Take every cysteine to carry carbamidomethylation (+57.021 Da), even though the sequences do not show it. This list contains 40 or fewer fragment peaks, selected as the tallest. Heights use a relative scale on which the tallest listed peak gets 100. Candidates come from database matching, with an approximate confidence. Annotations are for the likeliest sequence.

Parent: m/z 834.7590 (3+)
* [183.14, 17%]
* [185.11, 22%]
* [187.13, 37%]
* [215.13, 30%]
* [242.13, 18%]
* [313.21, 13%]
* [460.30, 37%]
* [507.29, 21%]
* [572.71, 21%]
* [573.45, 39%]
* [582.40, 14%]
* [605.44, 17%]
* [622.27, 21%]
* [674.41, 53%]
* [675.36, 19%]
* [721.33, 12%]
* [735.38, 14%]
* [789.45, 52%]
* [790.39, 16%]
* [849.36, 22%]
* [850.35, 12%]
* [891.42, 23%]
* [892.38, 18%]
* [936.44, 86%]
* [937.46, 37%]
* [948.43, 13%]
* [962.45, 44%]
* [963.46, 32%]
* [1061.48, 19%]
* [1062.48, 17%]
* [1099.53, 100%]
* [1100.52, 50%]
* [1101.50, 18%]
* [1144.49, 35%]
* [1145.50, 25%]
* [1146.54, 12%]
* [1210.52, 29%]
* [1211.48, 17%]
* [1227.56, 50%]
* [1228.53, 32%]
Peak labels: 1099.53: y8, 936.44: y7, 674.41: y5, 789.45: y6, 1227.56: y9, 1100.52: y8 13C, 962.45: b9, 573.45: y4, 460.30: y3, 937.46: y7 13C, 1228.53: y9 13C, 963.46: b9 13C, 1210.52: y9-17, 891.42: b8, 185.11: y1, 572.71: b11-18(2+), 675.36: y5 13C, 1061.48: b10, 1211.48: y9-17 13C, 183.14: a2, 790.39: y6 13C, 735.38: b6, 313.21: y2, 721.33: y11(2+)
Peptide call: IPFFDDVGAVTLQYFDTLFQR[Label:13C(6)15N(4)]
Probability: 99%
Other contenders: none close
Calculated mass: 2501.2506 Da | Precursor mass error: +1.8 ppm | Share of listed intensity explained: 72% | Cleavages seen: 13 of 20 | From protein: SCY1-like protein 2 (SCYL2, Q6P3W7) | Protein's organism: Homo sapiens | Neutral mass: 2501.255 Da | Residues whose order the peaks leave open: I1-D6, V7-G8, T11-L12

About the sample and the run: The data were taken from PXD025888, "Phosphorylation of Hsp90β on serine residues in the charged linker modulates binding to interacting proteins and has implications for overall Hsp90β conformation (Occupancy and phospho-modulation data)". The sample material stems from Homo sapiens. Tandem mass spectra were obtained on Orbitrap Fusion. Fragments were measured at unit resolution, so match them within 0.5 m/z.